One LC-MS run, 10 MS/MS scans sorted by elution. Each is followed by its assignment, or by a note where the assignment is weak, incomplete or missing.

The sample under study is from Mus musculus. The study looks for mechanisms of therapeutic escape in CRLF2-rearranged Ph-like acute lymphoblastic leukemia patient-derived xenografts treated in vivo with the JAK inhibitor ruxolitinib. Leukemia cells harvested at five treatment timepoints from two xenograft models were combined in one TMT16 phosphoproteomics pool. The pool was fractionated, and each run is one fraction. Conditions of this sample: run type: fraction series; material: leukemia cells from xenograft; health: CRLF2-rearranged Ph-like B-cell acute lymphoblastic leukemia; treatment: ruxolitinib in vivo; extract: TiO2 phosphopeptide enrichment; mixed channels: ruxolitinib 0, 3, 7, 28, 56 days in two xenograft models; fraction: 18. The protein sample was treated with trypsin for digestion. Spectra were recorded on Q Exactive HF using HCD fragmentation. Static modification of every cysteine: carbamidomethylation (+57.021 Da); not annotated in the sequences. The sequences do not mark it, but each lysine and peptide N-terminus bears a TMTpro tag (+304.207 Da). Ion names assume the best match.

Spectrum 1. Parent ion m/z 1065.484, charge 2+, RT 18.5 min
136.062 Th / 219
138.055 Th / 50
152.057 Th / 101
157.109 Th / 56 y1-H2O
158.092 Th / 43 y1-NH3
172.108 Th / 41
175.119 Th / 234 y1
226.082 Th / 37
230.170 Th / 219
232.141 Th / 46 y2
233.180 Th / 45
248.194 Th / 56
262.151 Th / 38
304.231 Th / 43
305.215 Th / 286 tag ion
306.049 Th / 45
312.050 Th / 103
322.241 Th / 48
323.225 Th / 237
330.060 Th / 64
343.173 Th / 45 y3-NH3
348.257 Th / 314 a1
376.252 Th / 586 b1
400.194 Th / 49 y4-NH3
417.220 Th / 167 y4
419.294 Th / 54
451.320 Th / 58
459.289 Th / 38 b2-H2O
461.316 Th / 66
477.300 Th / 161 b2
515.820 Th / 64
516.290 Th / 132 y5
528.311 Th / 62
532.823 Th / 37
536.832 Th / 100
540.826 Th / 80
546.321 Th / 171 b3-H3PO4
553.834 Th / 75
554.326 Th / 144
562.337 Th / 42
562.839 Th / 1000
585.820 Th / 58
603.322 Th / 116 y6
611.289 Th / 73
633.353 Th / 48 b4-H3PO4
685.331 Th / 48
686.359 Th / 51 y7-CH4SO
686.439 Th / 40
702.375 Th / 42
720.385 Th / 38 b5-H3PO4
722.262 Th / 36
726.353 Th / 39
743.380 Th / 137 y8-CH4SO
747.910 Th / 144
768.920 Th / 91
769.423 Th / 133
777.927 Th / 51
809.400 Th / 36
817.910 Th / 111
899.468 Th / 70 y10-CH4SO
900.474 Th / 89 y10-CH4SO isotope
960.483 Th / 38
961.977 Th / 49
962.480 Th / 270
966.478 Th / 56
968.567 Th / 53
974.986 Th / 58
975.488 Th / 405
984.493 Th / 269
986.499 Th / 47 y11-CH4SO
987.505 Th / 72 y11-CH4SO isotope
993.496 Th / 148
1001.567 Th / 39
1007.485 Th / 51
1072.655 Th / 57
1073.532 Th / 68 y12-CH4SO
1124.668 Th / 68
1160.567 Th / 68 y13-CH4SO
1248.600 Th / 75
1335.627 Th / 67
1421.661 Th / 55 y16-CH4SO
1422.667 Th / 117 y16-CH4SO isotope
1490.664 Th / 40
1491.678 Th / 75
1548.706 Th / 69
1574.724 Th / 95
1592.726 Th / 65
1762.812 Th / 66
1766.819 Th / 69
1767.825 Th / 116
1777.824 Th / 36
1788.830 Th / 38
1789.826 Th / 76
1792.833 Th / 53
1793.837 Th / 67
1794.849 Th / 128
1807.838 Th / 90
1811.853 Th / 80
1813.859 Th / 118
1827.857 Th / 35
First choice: ATS(+79.97)SSSSSSGVGM(+15.99)SVGQGR picked at isotope +1
ID confidence: weak
Alternative assignments: ATSS(+79.97)SSSSSGVGM(+15.99)SVGQGR picked at isotope +1 (very weak); ATSSS(+79.97)SSSSGVGM(+15.99)SVGQGR picked at isotope +1 (very weak); ATSSSS(+79.97)SSSGVGM(+15.99)SVGQGR picked at isotope +1 (very weak)
Localization is not certain.

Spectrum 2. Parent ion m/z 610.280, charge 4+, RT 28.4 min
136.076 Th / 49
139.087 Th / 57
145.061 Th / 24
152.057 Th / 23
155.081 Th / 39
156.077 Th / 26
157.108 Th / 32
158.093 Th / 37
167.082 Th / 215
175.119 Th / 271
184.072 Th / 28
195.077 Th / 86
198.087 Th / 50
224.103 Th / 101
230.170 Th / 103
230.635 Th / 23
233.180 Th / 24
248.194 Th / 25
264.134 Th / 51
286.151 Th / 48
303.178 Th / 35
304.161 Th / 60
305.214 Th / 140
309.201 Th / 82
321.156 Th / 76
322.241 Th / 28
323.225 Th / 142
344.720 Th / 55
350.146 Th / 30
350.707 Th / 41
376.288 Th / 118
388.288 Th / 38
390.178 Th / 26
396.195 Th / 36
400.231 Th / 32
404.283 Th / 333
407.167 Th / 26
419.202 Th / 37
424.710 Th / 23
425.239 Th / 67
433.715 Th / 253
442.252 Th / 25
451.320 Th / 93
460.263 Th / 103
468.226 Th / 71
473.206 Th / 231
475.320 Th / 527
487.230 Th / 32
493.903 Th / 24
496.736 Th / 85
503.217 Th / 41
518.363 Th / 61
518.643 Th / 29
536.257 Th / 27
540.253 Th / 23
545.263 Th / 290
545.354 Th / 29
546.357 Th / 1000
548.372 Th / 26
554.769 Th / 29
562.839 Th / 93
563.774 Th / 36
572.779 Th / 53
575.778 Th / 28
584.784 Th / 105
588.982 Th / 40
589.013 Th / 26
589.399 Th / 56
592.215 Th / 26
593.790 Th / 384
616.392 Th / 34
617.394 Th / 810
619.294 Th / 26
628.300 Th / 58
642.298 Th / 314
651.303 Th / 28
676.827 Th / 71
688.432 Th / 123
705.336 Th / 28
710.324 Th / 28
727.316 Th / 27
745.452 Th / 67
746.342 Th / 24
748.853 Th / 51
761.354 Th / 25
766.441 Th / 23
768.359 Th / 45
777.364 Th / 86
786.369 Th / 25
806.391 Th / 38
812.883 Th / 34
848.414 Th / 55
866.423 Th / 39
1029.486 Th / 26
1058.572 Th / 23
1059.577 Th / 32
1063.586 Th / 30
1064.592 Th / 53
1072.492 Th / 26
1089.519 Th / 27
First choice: not identified

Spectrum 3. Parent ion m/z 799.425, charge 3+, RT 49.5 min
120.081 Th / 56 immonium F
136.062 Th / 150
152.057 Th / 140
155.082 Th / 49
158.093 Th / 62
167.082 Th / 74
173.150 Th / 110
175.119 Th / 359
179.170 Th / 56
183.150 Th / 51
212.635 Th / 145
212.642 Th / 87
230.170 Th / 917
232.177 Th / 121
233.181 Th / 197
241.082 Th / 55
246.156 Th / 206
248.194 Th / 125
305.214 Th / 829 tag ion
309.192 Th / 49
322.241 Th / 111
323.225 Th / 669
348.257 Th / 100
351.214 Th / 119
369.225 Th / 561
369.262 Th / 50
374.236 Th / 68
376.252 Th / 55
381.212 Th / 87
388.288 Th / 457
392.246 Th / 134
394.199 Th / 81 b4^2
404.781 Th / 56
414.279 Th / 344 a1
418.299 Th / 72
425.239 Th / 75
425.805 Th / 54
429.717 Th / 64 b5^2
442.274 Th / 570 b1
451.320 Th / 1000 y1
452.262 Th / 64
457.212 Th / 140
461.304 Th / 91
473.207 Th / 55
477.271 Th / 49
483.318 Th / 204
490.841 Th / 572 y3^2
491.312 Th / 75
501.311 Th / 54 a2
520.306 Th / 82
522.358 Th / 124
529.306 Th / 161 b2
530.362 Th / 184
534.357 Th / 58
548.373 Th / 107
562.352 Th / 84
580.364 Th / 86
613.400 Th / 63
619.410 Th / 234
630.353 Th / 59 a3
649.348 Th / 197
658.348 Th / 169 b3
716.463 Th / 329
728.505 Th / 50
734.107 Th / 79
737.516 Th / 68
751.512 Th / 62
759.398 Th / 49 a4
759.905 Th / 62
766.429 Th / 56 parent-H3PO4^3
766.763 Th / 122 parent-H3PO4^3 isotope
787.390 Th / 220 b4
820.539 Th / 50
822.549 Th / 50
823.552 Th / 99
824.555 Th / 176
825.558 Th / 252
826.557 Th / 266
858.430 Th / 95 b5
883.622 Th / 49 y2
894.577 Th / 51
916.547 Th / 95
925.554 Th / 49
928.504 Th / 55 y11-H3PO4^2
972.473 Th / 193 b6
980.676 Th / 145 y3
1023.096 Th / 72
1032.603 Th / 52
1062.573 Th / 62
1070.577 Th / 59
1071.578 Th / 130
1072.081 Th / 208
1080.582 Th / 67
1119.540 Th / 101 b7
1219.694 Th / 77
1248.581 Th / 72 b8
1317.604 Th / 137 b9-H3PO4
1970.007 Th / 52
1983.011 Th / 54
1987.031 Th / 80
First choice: HSEEANFES(+79.97)PKK picked at isotope +1
ID confidence: very strong
Modifications: phosphorylation on S9
Share of listed intensity explained: 34%
Bond coverage: 11 of 11

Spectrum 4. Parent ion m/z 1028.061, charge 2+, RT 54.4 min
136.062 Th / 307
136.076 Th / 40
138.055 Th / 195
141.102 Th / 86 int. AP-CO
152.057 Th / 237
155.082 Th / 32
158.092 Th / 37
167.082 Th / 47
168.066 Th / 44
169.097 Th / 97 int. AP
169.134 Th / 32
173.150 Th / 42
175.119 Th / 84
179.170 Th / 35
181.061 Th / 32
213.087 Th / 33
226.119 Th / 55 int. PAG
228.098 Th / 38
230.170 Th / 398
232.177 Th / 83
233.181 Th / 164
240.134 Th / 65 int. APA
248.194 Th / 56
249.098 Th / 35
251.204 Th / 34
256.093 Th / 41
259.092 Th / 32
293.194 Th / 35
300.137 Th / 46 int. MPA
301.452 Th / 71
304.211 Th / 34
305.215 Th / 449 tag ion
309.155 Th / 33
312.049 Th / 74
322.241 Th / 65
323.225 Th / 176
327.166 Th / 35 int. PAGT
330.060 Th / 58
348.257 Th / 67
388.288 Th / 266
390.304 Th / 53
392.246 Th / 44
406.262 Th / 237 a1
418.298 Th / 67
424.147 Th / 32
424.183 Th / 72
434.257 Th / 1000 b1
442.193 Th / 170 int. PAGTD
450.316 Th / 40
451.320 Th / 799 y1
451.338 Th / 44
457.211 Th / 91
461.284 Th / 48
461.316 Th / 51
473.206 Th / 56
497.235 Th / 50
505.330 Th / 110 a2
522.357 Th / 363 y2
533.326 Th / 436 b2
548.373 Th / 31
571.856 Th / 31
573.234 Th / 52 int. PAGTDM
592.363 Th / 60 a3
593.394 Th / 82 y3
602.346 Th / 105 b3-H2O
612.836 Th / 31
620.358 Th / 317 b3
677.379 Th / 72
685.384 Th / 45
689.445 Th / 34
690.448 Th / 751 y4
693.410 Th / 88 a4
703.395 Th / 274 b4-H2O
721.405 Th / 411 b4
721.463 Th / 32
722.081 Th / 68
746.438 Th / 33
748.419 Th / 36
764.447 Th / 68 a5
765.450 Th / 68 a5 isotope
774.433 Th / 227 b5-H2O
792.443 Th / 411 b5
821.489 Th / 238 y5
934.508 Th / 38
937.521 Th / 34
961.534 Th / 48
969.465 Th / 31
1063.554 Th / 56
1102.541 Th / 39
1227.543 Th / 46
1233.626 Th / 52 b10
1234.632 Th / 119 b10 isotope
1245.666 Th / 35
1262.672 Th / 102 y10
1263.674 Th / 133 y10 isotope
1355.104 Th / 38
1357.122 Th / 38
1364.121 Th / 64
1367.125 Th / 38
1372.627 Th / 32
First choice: EVSTAPAGTDMPAAK picked at isotope +1
ID confidence: very strong
Modifications: only the fixed ones
Share of listed intensity explained: 62%
Bond coverage: 10 of 14

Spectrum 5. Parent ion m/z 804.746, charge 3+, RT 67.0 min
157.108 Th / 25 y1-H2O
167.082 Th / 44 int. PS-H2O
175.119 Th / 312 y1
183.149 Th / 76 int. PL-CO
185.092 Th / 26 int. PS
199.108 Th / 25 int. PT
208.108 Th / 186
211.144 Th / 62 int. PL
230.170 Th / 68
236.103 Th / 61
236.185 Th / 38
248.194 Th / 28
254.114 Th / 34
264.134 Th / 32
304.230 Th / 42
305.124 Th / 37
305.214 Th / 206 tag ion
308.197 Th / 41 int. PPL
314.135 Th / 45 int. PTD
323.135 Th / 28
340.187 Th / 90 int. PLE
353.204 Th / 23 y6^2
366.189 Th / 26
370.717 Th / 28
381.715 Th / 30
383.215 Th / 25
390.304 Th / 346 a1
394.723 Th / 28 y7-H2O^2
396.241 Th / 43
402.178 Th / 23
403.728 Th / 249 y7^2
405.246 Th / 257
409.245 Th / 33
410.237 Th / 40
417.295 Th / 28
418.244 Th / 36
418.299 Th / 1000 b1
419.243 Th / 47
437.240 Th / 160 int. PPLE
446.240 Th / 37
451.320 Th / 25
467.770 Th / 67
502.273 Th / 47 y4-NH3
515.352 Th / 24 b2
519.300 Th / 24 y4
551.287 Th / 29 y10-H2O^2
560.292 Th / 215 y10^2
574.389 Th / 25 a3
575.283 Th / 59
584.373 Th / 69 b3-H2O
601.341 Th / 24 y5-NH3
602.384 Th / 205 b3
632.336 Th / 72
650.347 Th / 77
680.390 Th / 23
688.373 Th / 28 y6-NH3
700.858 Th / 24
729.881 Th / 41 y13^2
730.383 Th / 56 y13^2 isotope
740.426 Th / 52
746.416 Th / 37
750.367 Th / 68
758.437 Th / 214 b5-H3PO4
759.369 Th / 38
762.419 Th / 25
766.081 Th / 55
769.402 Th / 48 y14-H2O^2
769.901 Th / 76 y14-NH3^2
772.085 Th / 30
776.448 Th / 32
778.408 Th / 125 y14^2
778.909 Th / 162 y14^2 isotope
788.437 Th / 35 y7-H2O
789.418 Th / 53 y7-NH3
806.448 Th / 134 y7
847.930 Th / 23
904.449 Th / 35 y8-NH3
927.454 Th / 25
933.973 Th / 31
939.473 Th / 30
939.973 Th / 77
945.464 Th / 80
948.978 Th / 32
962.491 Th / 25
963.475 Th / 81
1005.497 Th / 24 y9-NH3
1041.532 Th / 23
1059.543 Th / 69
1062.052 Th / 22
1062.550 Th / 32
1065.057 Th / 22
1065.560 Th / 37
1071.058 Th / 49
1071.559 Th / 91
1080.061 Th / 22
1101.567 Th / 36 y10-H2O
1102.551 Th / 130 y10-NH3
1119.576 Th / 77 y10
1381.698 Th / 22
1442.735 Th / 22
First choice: LPSSS(+79.97)PPLEPTDTSVTSRR picked at isotope +1
ID confidence: moderate
Alternative assignments: LPSS(+79.97)SPPLEPTDTSVTSRR picked at isotope +1 (very weak)
Localization is not certain.

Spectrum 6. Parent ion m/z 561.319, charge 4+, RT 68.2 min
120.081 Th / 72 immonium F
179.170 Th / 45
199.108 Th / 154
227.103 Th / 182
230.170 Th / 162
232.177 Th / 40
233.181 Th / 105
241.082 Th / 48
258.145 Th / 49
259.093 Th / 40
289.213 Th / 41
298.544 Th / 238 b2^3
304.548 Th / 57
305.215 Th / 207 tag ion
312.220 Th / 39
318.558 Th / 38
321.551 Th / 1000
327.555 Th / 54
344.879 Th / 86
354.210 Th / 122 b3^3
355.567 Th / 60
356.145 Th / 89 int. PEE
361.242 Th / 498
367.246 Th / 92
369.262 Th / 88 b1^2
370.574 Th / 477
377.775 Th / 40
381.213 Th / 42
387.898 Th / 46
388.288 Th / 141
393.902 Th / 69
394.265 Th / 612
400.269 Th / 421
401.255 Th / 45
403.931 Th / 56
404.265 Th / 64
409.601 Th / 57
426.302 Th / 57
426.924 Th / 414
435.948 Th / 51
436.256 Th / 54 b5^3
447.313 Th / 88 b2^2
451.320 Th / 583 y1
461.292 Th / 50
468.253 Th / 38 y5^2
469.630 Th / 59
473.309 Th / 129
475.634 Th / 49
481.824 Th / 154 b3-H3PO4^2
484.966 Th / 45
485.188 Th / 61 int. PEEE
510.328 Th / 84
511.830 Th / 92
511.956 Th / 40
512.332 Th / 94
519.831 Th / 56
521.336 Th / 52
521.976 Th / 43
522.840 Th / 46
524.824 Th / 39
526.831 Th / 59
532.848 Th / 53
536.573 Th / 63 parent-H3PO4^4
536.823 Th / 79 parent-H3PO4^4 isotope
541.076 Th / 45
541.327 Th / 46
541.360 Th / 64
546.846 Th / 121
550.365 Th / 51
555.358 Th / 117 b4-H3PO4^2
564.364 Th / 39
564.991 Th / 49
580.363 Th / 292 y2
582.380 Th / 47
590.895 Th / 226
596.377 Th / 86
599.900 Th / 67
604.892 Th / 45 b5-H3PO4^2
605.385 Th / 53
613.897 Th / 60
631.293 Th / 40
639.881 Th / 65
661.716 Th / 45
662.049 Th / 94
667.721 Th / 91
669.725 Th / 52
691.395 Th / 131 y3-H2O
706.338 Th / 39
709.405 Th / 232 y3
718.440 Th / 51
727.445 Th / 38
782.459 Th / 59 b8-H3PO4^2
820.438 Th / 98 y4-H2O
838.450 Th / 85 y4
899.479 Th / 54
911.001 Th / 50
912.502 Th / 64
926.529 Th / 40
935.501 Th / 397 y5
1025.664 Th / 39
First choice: KRS(+79.97)FVPEEEK picked at isotope +1
ID confidence: very strong
Modifications: phosphorylation on S3
Share of listed intensity explained: 30%
Bond coverage: 8 of 9

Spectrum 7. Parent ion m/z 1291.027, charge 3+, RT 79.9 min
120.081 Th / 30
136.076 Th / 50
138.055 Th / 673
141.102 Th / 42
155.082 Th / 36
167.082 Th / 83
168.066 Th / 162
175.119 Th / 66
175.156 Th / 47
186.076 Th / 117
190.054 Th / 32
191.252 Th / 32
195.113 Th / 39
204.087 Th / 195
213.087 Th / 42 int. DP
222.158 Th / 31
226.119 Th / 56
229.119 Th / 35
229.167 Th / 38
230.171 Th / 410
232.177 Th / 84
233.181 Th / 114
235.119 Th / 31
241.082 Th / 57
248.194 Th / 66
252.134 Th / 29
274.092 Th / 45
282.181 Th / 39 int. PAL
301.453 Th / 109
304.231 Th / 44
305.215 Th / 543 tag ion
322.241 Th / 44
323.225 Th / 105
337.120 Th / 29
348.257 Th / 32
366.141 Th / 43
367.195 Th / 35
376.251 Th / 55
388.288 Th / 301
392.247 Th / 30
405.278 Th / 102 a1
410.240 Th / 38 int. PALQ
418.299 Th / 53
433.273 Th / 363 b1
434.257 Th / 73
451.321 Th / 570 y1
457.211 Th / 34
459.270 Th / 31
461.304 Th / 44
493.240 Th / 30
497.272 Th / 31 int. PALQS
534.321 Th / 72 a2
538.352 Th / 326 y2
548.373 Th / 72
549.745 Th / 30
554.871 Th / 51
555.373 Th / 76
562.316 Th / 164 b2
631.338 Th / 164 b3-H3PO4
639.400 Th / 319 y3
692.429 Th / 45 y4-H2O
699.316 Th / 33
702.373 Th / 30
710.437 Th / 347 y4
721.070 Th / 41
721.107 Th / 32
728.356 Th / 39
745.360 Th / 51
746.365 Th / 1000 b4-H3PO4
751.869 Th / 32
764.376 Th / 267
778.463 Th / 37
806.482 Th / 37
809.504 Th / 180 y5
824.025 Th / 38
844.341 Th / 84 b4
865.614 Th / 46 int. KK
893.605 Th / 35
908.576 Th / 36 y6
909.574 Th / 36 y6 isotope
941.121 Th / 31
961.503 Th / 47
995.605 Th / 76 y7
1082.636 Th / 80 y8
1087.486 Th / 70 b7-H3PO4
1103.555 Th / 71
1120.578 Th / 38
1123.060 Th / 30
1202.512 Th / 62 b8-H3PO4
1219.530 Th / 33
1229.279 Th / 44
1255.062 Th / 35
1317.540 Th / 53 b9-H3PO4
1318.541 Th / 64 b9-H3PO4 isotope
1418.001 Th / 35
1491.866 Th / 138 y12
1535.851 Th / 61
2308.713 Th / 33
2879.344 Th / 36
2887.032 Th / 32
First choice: QES(+79.97)DPEDDDVKKPALQSSVVATSK picked at isotope +1
ID confidence: very strong
Modifications: phosphorylation on S3
Share of listed intensity explained: 50%
Bond coverage: 12 of 23

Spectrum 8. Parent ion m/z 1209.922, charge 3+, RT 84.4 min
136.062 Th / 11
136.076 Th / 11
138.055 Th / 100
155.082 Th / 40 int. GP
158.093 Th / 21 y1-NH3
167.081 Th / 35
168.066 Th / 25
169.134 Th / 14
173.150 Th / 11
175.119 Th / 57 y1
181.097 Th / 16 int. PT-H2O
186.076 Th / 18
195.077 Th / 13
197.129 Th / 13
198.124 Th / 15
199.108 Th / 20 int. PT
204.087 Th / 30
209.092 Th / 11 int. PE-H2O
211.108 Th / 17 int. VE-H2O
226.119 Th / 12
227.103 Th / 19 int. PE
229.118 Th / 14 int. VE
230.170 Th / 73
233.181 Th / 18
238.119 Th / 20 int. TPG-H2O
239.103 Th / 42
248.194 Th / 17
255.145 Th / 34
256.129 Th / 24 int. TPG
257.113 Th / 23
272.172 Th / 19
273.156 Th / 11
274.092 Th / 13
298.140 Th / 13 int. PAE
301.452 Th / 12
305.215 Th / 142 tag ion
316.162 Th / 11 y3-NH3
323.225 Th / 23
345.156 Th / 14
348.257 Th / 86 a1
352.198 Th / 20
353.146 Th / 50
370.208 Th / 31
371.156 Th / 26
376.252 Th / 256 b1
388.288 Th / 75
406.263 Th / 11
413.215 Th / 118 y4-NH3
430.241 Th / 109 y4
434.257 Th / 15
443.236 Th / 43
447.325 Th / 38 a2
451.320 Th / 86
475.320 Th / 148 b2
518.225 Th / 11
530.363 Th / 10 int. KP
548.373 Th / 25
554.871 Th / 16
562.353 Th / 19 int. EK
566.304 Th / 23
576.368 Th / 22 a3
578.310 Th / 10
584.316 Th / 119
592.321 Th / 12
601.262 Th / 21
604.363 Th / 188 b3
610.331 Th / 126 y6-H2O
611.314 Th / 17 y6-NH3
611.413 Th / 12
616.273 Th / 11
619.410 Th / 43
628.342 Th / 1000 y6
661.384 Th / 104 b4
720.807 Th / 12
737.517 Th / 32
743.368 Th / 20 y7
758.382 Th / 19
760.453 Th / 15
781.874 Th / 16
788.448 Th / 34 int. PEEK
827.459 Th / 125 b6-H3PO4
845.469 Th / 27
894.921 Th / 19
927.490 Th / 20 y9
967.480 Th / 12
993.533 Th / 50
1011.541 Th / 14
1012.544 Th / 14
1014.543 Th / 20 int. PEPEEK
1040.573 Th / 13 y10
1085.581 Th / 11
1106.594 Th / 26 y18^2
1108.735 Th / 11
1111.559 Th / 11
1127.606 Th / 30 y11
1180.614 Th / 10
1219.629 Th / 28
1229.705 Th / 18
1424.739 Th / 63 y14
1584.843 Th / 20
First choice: AVEGPS(+79.97)PS(+79.97)PEPEEKPAESLAIDPTPGTR picked at isotope +1
ID confidence: very strong
Modifications: phosphorylation on S6 and phosphorylation on S8
Share of listed intensity explained: 65%
Bond coverage: 13 of 27

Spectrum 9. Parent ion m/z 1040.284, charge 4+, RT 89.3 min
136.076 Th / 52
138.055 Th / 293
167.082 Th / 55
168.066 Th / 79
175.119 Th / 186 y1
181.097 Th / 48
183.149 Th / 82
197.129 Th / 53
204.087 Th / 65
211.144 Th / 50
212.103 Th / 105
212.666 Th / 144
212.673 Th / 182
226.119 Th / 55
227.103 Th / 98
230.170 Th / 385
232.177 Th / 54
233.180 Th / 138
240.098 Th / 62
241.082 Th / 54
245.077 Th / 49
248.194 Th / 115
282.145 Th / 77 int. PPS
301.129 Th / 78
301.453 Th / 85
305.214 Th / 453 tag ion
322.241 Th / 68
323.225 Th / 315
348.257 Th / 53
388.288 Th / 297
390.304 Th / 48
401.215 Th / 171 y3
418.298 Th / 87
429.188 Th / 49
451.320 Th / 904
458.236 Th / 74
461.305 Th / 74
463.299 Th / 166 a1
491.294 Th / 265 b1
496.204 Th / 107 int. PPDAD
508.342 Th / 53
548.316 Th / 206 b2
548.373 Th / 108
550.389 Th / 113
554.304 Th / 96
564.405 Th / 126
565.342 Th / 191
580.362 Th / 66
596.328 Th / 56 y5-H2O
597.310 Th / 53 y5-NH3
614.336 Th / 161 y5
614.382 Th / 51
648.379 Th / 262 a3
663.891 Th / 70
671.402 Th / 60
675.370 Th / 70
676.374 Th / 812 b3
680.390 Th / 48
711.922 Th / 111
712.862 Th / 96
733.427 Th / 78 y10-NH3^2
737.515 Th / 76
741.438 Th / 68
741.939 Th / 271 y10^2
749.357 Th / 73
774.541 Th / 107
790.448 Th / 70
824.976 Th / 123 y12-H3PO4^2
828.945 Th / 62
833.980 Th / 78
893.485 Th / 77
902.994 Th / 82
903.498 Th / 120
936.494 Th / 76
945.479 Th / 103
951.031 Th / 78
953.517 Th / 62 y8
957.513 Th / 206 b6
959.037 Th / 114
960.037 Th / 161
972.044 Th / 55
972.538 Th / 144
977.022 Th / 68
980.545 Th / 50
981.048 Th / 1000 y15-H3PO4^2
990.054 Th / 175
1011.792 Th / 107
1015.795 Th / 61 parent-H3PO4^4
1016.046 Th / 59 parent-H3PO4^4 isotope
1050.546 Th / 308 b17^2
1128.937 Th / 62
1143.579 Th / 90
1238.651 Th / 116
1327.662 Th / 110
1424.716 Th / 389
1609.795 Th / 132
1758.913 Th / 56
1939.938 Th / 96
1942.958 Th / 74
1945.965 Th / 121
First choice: WGQPPSPTPVPRPPDADPNTPS(+79.97)PKPLEGRPER
ID confidence: moderate
Alternative assignments: WGQPPSPTPVPRPPDADPNT(+79.97)PSPKPLEGRPER (very weak)
Localization is not certain.

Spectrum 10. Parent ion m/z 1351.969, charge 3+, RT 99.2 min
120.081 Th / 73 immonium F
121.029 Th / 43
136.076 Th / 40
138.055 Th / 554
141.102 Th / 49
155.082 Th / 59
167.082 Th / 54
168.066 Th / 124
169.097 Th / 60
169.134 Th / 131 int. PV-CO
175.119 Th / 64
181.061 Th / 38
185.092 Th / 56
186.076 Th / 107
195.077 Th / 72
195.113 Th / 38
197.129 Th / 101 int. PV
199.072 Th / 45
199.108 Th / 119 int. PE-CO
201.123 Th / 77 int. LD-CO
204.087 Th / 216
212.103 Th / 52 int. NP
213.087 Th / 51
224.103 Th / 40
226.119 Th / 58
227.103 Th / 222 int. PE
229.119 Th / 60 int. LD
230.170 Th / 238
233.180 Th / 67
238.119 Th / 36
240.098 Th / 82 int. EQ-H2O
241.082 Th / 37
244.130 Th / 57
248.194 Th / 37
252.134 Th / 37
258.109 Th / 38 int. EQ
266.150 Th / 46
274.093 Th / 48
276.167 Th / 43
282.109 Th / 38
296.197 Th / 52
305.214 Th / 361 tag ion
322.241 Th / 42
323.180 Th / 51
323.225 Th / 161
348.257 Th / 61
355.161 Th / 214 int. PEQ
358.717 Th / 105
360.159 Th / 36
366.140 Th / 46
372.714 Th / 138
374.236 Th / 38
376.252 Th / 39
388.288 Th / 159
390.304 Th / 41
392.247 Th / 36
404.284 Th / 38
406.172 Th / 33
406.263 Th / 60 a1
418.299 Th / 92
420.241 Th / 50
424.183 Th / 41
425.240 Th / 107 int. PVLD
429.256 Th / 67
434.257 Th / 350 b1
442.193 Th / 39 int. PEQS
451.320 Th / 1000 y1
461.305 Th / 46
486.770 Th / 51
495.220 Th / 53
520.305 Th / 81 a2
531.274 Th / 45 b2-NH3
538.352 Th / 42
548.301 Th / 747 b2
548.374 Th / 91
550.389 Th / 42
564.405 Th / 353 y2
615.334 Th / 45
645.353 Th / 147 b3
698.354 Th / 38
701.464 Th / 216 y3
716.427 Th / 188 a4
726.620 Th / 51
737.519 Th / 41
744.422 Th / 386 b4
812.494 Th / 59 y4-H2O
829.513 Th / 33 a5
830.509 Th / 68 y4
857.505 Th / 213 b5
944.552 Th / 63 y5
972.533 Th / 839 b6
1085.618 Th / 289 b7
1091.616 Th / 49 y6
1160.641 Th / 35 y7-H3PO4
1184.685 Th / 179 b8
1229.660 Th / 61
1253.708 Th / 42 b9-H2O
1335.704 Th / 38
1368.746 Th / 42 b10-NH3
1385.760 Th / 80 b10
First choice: ENPVLDIVSNPEQSAVEQGDS(+79.97)NSS(+79.97)FNEHLK picked at isotope +2
ID confidence: very weak
Alternative assignments: ENPVLDIVSNPEQSAVEQGDSNS(+79.97)S(+79.97)FNEHLK picked at isotope +2 (very weak); ENPVLDIVSNPEQS(+79.97)AVEQGDSNSS(+79.97)FNEHLK picked at isotope +2 (very weak); ENPVLDIVSNPEQS(+79.97)AVEQGDS(+79.97)NSSFNEHLK picked at isotope +2 (very weak)
Localization is not certain.